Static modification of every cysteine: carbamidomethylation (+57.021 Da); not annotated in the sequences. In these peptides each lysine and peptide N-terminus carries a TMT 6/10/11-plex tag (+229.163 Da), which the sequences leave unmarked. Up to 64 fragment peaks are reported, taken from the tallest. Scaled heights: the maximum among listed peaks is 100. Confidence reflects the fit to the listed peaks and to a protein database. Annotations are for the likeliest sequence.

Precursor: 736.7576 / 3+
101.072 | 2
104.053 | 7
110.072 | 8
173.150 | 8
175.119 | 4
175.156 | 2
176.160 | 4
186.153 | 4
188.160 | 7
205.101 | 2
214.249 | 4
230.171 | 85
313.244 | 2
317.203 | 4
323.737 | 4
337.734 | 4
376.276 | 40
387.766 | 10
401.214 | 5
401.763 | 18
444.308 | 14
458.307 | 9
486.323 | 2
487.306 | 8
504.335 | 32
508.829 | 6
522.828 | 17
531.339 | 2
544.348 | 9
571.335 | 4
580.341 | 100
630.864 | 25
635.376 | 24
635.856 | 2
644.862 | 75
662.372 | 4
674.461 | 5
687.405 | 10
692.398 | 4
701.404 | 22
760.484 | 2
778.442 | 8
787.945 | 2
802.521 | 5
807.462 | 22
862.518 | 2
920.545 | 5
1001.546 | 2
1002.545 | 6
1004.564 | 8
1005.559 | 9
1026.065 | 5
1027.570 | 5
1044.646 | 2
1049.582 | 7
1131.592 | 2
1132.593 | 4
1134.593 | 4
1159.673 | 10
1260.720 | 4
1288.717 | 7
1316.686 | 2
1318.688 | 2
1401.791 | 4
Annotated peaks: {"Q immonium": 101.072, "M immonium": 104.053, "tag ion": 230.171, "b1": 317.203, "b2++": 337.734, "y1": 376.276, "b3++": 401.763, "b4++": 458.307, "y2-H2O": 486.323, "y2-NH3": 487.306, "y2": 504.335, "b5++": 522.828, "b6-H2O++": 571.335, "b6++": 580.341, "y3": 635.376, "b7-H2O++": 635.856, "b7++": 644.862, "b2": 674.461, "b8-H2O++": 692.398, "b8++": 701.404, "b10-H2O++": 778.442, "b3": 802.521, "y5": 807.462, "y6": 920.545, "b5": 1044.646, "y7": 1049.582, "b6": 1159.673, "a7": 1260.720, "b7": 1288.717, "b8": 1401.791}
Putative peptide: SKQLEDELATMQK
Confidence in the match: 99%
PTMs: only the fixed ones
Molecular formula: C87[13C]12H169N20[15N]3O30S
Monoisotopic mass: 2207.2440 Da
Error: +3.2 ppm
Share of listed intensity explained: 74%
Bond coverage: 11 of 12
From protein: Tropomyosin alpha-3 chain (Tpm3, P21107)
Precursor neutral mass: 2207.251 Da

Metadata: The origin of the sample is Mus musculus. Recorded for this sample: material: skeletal muscle. The digest was prepared with trypsin. What were the spectra measured on? Q Exactive HF.